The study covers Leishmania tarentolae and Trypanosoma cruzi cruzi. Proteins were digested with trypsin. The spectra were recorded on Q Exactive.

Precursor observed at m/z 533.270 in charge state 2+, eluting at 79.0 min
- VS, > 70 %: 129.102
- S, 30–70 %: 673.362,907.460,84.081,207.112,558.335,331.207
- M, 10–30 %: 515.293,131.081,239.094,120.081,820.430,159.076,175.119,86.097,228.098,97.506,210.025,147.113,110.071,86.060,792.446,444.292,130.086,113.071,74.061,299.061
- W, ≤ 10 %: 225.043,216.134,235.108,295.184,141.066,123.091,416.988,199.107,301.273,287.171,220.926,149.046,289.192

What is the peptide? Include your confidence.
GTSFDNLGVR, near certain

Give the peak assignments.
{"74.061": "imm. T", "86.097": "imm. L/I", "120.081": "imm. F", "131.081": "a2", "141.066": "b2-H2O", "159.076": "b2", "175.119": "y1", "207.112": "int. SF-CO", "228.098": "b3-H2O", "235.108": "int. SF", "331.207": "y3", "444.292": "y4", "558.335": "y5", "673.362": "y6", "820.430": "y7", "907.460": "y8"}